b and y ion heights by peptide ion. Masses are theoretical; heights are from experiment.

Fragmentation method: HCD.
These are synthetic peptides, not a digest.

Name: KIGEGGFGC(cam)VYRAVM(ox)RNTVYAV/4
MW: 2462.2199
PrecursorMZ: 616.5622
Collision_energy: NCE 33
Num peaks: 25
118.086 999 y1
189.123 726 y2
242.186 120 b2
299.208 28 b3
352.187 44 y3
373.695 9 b8(2+)
428.250 55 b4
485.272 22 b5
542.293 60 b6
637.982 12 b17(3+)
660.326 14 y17(3+)
662.827 32 b12(2+)
671.665 136 b18(3+)
679.333 31 y18(3+)
689.362 56 b7
704.687 416 b19(3+)
729.880 49 y12(2+)
746.383 37 b8
759.042 607 b20(3+)
779.414 54 y13(2+)
782.721 437 b21(3+)
859.429 173 y14(2+)
887.940 21 y15(2+)
1006.993 45 b18(2+)
1056.527 21 b19(2+)

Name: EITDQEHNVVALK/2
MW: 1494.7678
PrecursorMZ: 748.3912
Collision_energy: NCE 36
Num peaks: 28
147.113 999 y1
243.134 335 b2
260.197 556 y2
331.234 550 y3
344.182 34 b3
390.740 54 y7(2+)
430.302 279 y4
459.209 22 b4
484.209 36 b8(2+)
519.291 36 y9(2+)
529.371 108 y5
533.744 46 b9(2+)
576.804 92 y10(2+)
587.267 34 b5
627.328 179 y11(2+)
643.414 234 y6
683.870 20 y12(2+)
716.310 49 b6
780.473 318 y7
853.369 135 b7
909.515 148 y8
967.412 346 b8
1037.574 82 y9
1066.480 276 b9
1152.601 132 y10
1165.548 152 b10
1236.585 137 b11
1253.648 172 y11

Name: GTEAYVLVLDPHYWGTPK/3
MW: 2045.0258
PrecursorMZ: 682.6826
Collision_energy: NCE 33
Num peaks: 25
147.113 224 y1
159.076 420 b2
244.166 938 y2
288.119 298 b3
345.213 43 y3
359.156 244 b4
402.235 103 y4
444.722 213 y7(2+)
493.248 995 y8(2+)
522.219 88 b5
550.762 124 y9(2+)
588.314 215 y5
607.304 279 y10(2+)
621.288 71 b6
656.838 259 y11(2+)
713.380 450 y12(2+)
734.372 54 b7
751.377 279 y6
762.914 163 y13(2+)
844.446 117 y14(2+)
888.436 105 y7
985.489 999 y8
1100.516 292 y9
1213.600 413 y10
1312.668 168 y11

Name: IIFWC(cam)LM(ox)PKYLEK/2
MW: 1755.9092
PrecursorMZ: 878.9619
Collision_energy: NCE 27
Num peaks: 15
147.113 173 y1
227.175 306 b2
374.244 185 b3
389.239 74 y3
599.304 60 y9(2+)
692.344 344 y10(2+)
765.878 999 y11(2+)
777.451 332 y6
822.420 75 y12(2+)
924.486 92 y7
980.473 85 b7
1037.570 186 y8
1197.601 340 y9
1383.680 64 y10
1530.748 95 y11

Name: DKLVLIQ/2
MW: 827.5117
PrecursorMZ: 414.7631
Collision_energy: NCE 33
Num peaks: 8
147.076 999 y1
244.129 86 b2
260.160 124 y2
357.213 144 b3
373.245 6 y3
456.282 189 b4
569.366 224 b5
682.450 36 b6

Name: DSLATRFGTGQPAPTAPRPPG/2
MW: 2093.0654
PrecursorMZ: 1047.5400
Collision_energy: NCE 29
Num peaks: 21
173.092 26 y2
270.145 156 y3
316.150 14 b3
387.187 25 b4
488.235 12 b5
523.299 83 y5
594.336 23 y6
644.336 38 b6
786.394 16 b16(2+)
792.436 54 y8
912.971 393 b18(2+)
946.510 24 y19(2+)
960.526 130 y10
961.498 32 b19(2+)
990.026 999 y20(2+)
1006.495 16 b10
1134.554 48 b11
1145.606 27 y12
1302.644 26 b13
1303.675 34 y14
1450.744 15 y15